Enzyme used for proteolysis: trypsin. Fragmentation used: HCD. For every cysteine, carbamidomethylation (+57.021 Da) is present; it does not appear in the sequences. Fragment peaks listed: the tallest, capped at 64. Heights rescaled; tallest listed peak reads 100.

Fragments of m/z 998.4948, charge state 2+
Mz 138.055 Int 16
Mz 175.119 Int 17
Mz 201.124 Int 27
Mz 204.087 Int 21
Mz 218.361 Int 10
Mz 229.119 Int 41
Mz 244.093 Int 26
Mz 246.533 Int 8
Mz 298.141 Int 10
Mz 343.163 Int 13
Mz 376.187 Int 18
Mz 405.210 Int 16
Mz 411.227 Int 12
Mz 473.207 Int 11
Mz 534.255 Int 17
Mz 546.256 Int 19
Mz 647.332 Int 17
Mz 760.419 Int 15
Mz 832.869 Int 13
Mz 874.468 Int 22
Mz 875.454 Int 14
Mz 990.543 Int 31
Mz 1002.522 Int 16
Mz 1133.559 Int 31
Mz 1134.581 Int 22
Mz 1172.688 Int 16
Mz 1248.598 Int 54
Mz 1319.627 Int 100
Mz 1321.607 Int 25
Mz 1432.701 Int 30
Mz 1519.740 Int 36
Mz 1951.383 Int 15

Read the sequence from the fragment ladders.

The neutral mass is 1994.975 Da for the 2+ precursor at m/z 998.4948.

Start at 19.018 (water plus a proton) and follow the y series from the C-terminus:
y1 175.119: +156.101 = R
y3 405.210: +230.091 = a gap (could be E + T, or M + V, in either order)
y4 534.255: +129.045 = E
y5 647.332: +113.077 = L/I
y6 760.419: +113.087 = L/I
y7 874.468: +114.049 = N
y8 1002.522: +128.054 = Q
y9 1133.559: +131.037 = M
y10 1248.598: +115.039 = D
y11 1319.627: +71.029 = A
y12 1432.701: +113.074 = L/I
y13 1519.740: +87.039 = S
Remaining mass between the last y ion and MH+: 476.24 = an unresolved gap

b series, N-terminal residue first, counted from a proton (1.007):
b2 229.119: +228.112 = a gap (could be D + L/I, or E + V, or M + P, in either order)
b3 376.187: +147.068 = F

b 376.187 plus y 1519.740 differs from the neutral mass plus two protons by 101.06 = T

Together the steps give (228.112 Da)FTSLADMQNLLE(230.091 Da)R, with each open stretch written as its mass. Mass does not tell L from I, so L stands for either.

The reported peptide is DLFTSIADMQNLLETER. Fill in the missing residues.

228.112: DL, 228.111 by calculation
230.091: TE, 230.090 by calculation
Calculated mass 1994.962 Da; observed 1994.975 Da.

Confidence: 0.99
Explained peaks: {"175.119": "y1", "201.124": "a2", "229.119": "b2", "376.187": "b3", "405.210": "y3", "534.255": "y4", "546.256": "b5-18", "647.332": "y5", "760.419": "y6", "874.468": "y7", "1002.522": "y8", "1133.559": "y9", "1248.598": "y10", "1319.627": "y11", "1432.701": "y12", "1519.740": "y13"}